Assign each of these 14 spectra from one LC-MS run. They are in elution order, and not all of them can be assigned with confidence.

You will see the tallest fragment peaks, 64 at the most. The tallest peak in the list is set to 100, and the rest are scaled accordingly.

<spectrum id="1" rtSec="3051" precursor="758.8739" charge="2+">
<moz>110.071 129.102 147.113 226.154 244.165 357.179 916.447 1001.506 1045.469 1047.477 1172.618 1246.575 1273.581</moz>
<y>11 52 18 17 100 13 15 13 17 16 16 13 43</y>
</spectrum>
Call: IDQLMHAVDVEPK with a sodium ion in place of a proton (+21.982 Da); the site is not settled, probability 90%
Marked peaks: 147.11 [y1] | 244.17 [y2] | 916.45 [y8] | 1047.48 [y9] | 357.18 [b3] | 1045.47 [b9] | 1273.58 [b11] | 129.10 [y1-H2O] | 226.15 [y2-H2O] | 110.07 [imm. H]

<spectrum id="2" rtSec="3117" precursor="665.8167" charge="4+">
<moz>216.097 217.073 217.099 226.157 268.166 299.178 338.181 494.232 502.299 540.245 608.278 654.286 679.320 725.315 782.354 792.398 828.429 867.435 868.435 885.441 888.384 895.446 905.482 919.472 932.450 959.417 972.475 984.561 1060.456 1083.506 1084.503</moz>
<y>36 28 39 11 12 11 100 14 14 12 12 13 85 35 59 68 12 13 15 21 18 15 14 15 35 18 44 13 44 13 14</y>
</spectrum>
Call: DHLQGGALLYSNSDKTAYANSDYR selected as M+1, probability 98%
Molecular formula: C114H171N33O41
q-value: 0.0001
Marked peaks: 338.18 [y2] | 540.25 [y4] | 654.29 [y5] | 725.32 [y6] | 888.38 [y7] | 959.42 [y8] | 1060.46 [y9] | 1083.51 [y20²⁺] | 494.23 [b4] | 608.28 [b6] | 679.32 [b7] | 792.40 [b8] | 905.48 [b9]

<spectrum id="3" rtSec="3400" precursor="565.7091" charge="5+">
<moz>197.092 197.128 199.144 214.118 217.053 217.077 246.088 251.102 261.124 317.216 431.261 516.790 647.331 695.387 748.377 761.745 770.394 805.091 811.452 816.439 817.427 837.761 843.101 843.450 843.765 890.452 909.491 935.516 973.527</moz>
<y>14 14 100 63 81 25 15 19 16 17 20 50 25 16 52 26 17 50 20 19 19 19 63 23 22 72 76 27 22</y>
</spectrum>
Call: VVVNMGAAHKN(+0.98)QAYRPLLLTTDNGIK, probability 55% / VVVNMGAAHKNQ(+0.98)AYRPLLLTTDNGIK, probability 20% / VVVN(+0.98)MGAAHKNQAYRPLLLTTDNGIK, probability 5%
Same sequence; the site is what is uncertain.
Marked peaks (first sequence): 317.22 [y3] | 431.26 [y4] | 647.33 [y6] | 748.38 [y7] | 909.49 [y16²⁺] | 973.53 [y17²⁺] | 805.09 [y22³⁺] | 843.10 [y23³⁺] | 199.14 [b2] | 843.45 [y8-H2O] | 214.12 [internal VN] | 246.09 [internal NM]

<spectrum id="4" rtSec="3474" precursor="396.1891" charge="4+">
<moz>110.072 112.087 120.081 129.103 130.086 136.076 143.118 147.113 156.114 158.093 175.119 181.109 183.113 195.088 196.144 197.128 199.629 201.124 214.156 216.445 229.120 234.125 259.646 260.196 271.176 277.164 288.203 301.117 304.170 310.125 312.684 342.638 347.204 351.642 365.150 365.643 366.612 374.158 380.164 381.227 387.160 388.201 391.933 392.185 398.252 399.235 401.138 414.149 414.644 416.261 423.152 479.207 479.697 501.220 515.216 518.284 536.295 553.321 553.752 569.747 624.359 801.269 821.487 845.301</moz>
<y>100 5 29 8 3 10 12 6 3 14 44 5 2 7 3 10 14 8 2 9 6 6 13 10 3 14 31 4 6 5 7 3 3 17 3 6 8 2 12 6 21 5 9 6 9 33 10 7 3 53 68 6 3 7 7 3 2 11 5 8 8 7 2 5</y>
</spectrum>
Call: LNFTSEDLAHQIR and a calcium ion in place of two protons (+37.947 Da), position not fixed by the fragments, probability 90%
Marked peaks: 175.12 [y1] | 288.20 [y2] | 416.26 [y3] | 553.32 [y4] | 277.16 [y4²⁺] | 624.36 [y5] | 312.68 [y5²⁺] | 553.75 [y9²⁺] | 845.30 [b7] | 158.09 [y1-NH3] | 271.18 [y2-NH3] | 398.25 [y3-H2O] | 399.24 [y3-NH3] | 536.30 [y4-NH3] | 304.17 [y5-NH3²⁺] | 347.20 [a3] | 391.93 [parent-NH3⁴⁺] | 201.12 [internal DL-CO] | 229.12 [internal DL] | 110.07 [imm. H] | 112.09 [imm. R-NH3] | 120.08 [imm. F] | 392.19 [parent-NH3⁴⁺ iso1]

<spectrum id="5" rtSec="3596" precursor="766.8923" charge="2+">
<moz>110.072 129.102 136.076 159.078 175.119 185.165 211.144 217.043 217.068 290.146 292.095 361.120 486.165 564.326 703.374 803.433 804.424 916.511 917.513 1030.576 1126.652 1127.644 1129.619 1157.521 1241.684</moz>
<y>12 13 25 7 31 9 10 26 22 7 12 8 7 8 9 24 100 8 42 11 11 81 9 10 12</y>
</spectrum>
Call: SGM(+15.99)NPLITNSLVN(+0.98)R, probability 95%
Molecular formula: C63H109N19O23S
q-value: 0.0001
Marked peaks: 175.12 [y1] | 290.15 [y2] | 703.37 [y6] | 804.42 [y7] | 917.51 [y8] | 1127.64 [y10] | 564.33 [y10²⁺] | 1241.68 [y11] | 292.10 [b3] | 486.17 [b5-NH3] | 211.14 [internal PL]

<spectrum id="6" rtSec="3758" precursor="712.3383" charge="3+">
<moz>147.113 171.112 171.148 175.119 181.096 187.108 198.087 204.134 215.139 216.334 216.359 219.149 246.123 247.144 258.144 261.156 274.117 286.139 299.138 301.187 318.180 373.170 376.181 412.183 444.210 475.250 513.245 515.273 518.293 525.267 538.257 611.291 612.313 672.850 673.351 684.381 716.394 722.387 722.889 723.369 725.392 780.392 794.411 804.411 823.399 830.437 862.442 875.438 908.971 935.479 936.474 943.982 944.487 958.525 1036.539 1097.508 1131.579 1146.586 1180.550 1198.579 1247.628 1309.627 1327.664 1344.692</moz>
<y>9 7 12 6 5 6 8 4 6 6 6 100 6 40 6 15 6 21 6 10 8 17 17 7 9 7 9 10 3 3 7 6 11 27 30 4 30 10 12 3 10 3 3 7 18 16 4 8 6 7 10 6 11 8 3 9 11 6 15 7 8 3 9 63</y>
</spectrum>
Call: VFHEVLSM(+15.99)DDAATDLVN(+0.98)NK, probability 95%
Molecular formula: C91H143N23O34S
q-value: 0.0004
Marked peaks: 147.11 [y1] | 261.16 [y2] | 376.18 [y3] | 475.25 [y4] | 804.41 [y7] | 875.44 [y8] | 247.14 [b2] | 513.25 [b4] | 612.31 [b5] | 725.39 [b6] | 794.41 [b7-H2O] | 219.15 [a2]

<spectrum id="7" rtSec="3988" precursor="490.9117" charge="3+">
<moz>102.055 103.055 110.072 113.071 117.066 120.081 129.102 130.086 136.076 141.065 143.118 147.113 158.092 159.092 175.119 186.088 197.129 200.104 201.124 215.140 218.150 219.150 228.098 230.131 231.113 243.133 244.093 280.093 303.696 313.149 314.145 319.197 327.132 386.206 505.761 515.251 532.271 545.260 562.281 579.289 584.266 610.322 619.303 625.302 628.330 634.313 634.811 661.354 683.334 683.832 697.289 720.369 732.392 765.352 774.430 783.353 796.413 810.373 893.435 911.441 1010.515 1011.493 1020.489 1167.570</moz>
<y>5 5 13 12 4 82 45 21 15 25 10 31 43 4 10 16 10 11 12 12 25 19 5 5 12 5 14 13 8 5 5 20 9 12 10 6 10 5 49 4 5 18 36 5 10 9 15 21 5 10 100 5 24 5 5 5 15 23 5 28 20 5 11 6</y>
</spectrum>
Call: NAQFVDLVNETAK and a sodium ion in place of a proton (+21.982 Da), position not fixed by the fragments, probability 90%
Marked peaks: 147.11 [y1] | 218.15 [y2] | 319.20 [y3] | 562.28 [y5] | 661.35 [y6] | 774.43 [y7] | 911.44 [y8] | 1010.52 [y9] | 505.76 [y9²⁺] | 579.29 [y10²⁺] | 186.09 [b2] | 314.15 [b3] | 697.29 [b6] | 810.37 [b7] | 129.10 [y1-H2O] | 130.09 [y1-NH3] | 201.12 [y2-NH3] | 545.26 [y5-NH3] | 893.44 [y8-H2O] | 634.31 [y11-H2O²⁺] | 634.81 [y11-NH3²⁺] | 158.09 [a2] | 200.10 [internal AQ] | 244.09 [internal NE] | 102.06 [imm. E] | 120.08 [imm. F]

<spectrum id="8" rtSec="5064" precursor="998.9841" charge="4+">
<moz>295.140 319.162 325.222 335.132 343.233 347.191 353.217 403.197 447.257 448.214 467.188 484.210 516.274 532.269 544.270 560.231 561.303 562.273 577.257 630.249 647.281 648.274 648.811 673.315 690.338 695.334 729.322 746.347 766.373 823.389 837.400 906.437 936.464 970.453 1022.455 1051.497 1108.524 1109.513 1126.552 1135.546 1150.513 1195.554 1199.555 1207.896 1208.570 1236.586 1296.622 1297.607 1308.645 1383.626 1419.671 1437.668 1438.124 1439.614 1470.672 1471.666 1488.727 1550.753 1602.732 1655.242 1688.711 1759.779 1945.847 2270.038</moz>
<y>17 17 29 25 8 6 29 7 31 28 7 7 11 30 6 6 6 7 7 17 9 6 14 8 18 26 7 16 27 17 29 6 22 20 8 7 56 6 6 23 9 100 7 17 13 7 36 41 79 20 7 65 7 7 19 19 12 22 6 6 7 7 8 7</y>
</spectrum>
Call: AVSIPSQGNYVFQETTPVKN(+0.98)AASMSSPTQFNFDKGDK selected as M+1, probability 90%
Molecular formula: C175H267N45O60S
Marked peaks: 319.16 [y3] | 447.26 [y4] | 562.27 [y5] | 823.39 [y7] | 970.45 [y8] | 1199.56 [y10] | 1296.62 [y11] | 648.81 [y11²⁺] | 1383.63 [y12] | 1470.67 [y13] | 1759.78 [y16] | 1945.85 [y18] | 2270.04 [y21] | 1135.55 [y21²⁺] | 1236.59 [y23²⁺] | 1655.24 [y30²⁺] | 1207.90 [y33³⁺] | 544.27 [y5-H2O] | 403.20 [y7-H2O²⁺] | 1126.55 [y21-H2O²⁺] | 353.22 [b4-H2O] | 837.40 [b9-NH3] | 1108.52 [b21-NH3²⁺] | 325.22 [internal PVK] | 335.13 [internal GNY] | 448.21 [internal FDKG] | 484.21 [internal PSQGN] | 1471.67 [y13 iso1]

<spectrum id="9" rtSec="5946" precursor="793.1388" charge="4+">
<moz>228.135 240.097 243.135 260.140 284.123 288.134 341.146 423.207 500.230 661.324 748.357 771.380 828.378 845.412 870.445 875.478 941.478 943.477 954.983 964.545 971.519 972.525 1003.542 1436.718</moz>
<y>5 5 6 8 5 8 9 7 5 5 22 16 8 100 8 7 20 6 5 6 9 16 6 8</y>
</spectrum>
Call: TWTQSTEKDFRPLLM(+15.99)TWWPSQETQR selected as M+1, probability 55%
Marked peaks: 661.32 [y5] | 748.36 [y6] | 845.41 [y7] | 423.21 [y7²⁺] | 288.13 [b2] | 828.38 [y7-NH3] | 260.14 [a2]

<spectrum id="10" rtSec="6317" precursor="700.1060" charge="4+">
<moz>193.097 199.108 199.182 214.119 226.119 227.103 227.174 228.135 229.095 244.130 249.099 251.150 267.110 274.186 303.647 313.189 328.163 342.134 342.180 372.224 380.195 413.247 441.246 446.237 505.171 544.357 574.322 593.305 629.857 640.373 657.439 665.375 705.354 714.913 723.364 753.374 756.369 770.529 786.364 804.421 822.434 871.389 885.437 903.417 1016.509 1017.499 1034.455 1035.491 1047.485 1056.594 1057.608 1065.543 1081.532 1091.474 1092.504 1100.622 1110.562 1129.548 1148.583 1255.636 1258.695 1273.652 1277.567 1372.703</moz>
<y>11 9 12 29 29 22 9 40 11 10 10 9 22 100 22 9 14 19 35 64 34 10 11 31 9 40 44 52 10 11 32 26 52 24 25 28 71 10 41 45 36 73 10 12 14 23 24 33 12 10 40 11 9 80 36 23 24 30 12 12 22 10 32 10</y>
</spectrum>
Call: LNNVVPEDAADVYVKLEAFNPGSSVK plus a sodium ion in place of a proton (+21.982 Da), site not determined, probability 40%
Marked peaks: 574.32 [y6] | 1148.58 [y11] | 1016.51 [y19²⁺] | 1129.55 [y21²⁺] | 753.37 [y21³⁺] | 228.14 [b2] | 342.18 [b3] | 441.25 [b4] | 903.42 [b8] | 1017.50 [y10-H2O] | 1258.70 [y12-H2O]

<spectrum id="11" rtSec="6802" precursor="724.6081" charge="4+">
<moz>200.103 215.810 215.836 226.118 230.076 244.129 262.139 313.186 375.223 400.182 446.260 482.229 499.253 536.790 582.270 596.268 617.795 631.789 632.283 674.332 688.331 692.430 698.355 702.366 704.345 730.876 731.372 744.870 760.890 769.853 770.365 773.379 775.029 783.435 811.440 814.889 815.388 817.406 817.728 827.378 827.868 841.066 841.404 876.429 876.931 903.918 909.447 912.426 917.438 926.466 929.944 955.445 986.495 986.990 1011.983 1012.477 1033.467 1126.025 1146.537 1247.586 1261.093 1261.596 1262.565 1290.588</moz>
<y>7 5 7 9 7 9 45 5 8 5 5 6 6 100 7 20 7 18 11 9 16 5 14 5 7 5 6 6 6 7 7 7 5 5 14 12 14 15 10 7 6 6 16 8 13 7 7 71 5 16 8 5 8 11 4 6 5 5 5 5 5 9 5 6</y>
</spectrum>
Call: AVDNVNNIIAEALIGYDVRDQQAIDK with a calcium ion in place of two protons (+37.947 Da); the site is not settled, probability 40%
Marked peaks: 262.14 [y2] | 375.22 [y3] | 446.26 [y4] | 817.41 [y7] | 536.79 [y9²⁺] | 704.35 [y12²⁺] | 760.89 [y13²⁺] | 400.18 [b4] | 499.25 [b5] | 1262.57 [b12] | 1261.09 [b23²⁺] | 244.13 [y2-H2O] | 596.27 [b6-NH3] | 313.19 [internal QAI] | 1261.60 [b23²⁺ iso1]

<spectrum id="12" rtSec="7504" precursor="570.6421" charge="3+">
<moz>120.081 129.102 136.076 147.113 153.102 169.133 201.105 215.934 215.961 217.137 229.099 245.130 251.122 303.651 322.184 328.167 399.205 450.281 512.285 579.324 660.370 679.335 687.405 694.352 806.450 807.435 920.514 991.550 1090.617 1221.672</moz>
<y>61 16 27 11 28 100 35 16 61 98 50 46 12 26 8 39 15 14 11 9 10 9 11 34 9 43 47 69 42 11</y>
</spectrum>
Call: IMFPMVALLN(+0.98)EFRK, probability 99%
Molecular formula: C80H128N18O19S2
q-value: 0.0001
Marked peaks: 147.11 [y1] | 450.28 [y3] | 579.32 [y4] | 694.35 [y5] | 807.44 [y6] | 920.51 [y7] | 991.55 [y8] | 1090.62 [y9] | 1221.67 [y10] | 245.13 [b2] | 129.10 [y1-H2O] | 217.14 [a2] | 201.11 [internal PM-CO] | 229.10 [internal PM] | 328.17 [internal PMV] | 399.21 [internal PMVA] | 512.29 [internal PMVAL] | 120.08 [imm. F]

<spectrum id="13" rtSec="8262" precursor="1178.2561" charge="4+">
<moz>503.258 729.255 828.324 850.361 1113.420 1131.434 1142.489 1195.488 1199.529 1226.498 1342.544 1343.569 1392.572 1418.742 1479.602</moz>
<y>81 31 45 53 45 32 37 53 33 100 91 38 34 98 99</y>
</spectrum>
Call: SNHNEM(+15.99)VDTSIFENEYEQELFDAVEELHFTEDMTDNVDR selected as M+2, probability 55%
Marked peaks: 503.26 [y4] | 850.36 [y7] | 1195.49 [y10] | 1342.54 [y11] | 1479.60 [y12] | 729.26 [b6] | 828.32 [b7] | 1131.43 [b10] | 1113.42 [b10-H2O] | 1226.50 [b11-H2O]

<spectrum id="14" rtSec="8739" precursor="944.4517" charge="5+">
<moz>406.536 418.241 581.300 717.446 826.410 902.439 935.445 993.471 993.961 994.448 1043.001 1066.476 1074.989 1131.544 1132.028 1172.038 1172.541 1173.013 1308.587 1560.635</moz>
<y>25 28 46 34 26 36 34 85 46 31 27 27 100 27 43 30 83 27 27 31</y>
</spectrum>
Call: WKEIGEHLSQNITN(+0.98)FATDEEILYVDLVDHFEEGTYYAATR, probability 25% / WKEIGEHLSQN(+0.98)ITNFATDEEILYVDLVDHFEEGTYYAATR, probability 15% / WKEIGEHLSQ(+0.98)NITNFATDEEILYVDLVDHFEEGTYYAATR, probability 10% / WKEIGEHLSQNITNFATDEEILYVDLVDHFEEGTYYAATR selected as M+1, probability 10%
Marked peaks (first sequence): 418.24 [y4] | 581.30 [y5] | 902.44 [y8] | 993.47 [y17²⁺] | 1074.99 [y18²⁺] | 1131.54 [y19²⁺] | 826.41 [b14²⁺] | 935.45 [b16²⁺] | 1172.54 [b20²⁺] | 1066.48 [y18-NH3²⁺] | 1308.59 [y22-NH3²⁺]

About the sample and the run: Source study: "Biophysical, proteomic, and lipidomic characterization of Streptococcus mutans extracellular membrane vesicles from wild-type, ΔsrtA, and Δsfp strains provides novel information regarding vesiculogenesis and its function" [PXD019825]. The biological material was derived from Streptococcus mutans serotype C. The sample: material: cytoplasmic membrane; medium: Terleckyj defined medium; genotype: srtA deletion. Enzyme used for proteolysis: trypsin. Mass spectrometer used: Q Exactive HF.